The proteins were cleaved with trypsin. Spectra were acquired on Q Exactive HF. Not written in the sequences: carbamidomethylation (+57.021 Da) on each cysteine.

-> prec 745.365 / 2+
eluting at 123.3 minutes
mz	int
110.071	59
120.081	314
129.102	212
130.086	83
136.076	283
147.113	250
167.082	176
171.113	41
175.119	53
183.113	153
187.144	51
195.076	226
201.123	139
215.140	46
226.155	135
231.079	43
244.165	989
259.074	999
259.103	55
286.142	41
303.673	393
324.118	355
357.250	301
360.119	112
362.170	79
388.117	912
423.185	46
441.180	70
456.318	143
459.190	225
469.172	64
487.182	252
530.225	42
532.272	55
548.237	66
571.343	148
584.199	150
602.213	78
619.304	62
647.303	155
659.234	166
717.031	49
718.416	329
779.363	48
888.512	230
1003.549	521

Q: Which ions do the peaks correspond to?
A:
y1 +K: 147.113
y2 +P: 244.165
y3 +L: 357.250
y4 +V: 456.318
y5 +D: 571.343
y6 +F: 718.416
y8 +GI: 888.512
y9 +D: 1003.549
b2 +[Gln->pyro-Glu]-QM[Oxidation]: 259.074
b3 +E: 388.117
b4 +V: 487.182
b5 +D: 602.213
b6 +G: 659.234
y1-H2O: 129.102
y1-NH3: 130.086
y2-H2O: 226.155
b2-CH4SO: 195.076
b3-CH4SO: 324.118
b4-CH4SO: 423.185
b4-H2O: 469.172
b5-H2O: 584.199
a2: 231.079
a3: 360.119
a4: 459.190
internal GI: 171.113
internal DGI: 286.142
internal FDV: 362.170
F immonium: 120.081

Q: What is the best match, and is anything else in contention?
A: [Gln->pyro-Glu]-QM[Oxidation]EVDGIFDVLPK (firm)

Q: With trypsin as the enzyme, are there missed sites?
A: The peptide contains none.